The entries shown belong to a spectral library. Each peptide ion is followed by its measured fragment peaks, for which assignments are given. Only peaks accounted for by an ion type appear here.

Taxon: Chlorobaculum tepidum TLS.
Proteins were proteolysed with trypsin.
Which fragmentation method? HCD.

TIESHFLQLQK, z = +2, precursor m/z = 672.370
m/z=187.144 | y=100 | label=a(2)
m/z=215.139 | y=31 | label=b(2)
m/z=1129.600 | y=19 | label=y(9)
m/z=258.145 | y=17 | label=y(2)-NH3
m/z=956.486 | y=16 | label=b(8)
m/z=776.467 | y=16 | label=y(6)
m/z=629.398 | y=15 | label=y(5)
m/z=715.343 | y=13 | label=b(6)
m/z=828.429 | y=12 | label=b(7)
m/z=913.526 | y=11 | label=y(7)
m/z=1001.564 | y=11 | label=y(8) isotope
m/z=1000.558 | y=9 | label=y(8)
m/z=257.161 | y=9 | label=y(2)-H2O
m/z=275.172 | y=9 | label=y(2)
m/z=388.256 | y=8 | label=y(3)
m/z=516.315 | y=8 | label=y(4)
m/z=565.305 | y=8 | label=y(9)++
m/z=550.265 | y=7 | label=b(5)-H2O
m/z=540.279 | y=7 | label=a(5)
m/z=556.800 | y=6 | label=y(9)-H2O++ isotope
m/z=568.276 | y=6 | label=b(5)
m/z=501.211 | y=6 | label=internal ESHF
m/z=1069.566 | y=6 | label=b(9)
m/z=556.299 | y=6 | label=y(9)-H2O++
m/z=354.141 | y=6 | label=internal ESH
m/z=687.346 | y=5 | label=a(6)
m/z=457.267 | y=5 | label=y(7)++
m/z=197.129 | y=5 | label=b(2)-H2O
Est. probability: 99%

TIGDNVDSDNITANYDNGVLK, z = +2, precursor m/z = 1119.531
m/z=1094.546 | y=100 | label=y(10)
m/z=187.144 | y=86 | label=a(2)
m/z=922.461 | y=61 | label=y(8)
m/z=993.500 | y=49 | label=y(9)
m/z=530.329 | y=49 | label=y(5)
m/z=287.098 | y=39 | label=internal GDN
m/z=1638.755 | y=36 | label=y(15)
m/z=645.357 | y=30 | label=y(6)
m/z=215.139 | y=25 | label=b(2)
m/z=260.197 | y=24 | label=y(2)
m/z=484.203 | y=22 | label=b(5)-NH3
m/z=386.166 | y=22 | label=internal GDNV
m/z=416.287 | y=21 | label=y(4)
m/z=1207.630 | y=20 | label=y(11)
m/z=808.425 | y=19 | label=y(7)
m/z=1321.682 | y=17 | label=y(12)
Est. probability: 99%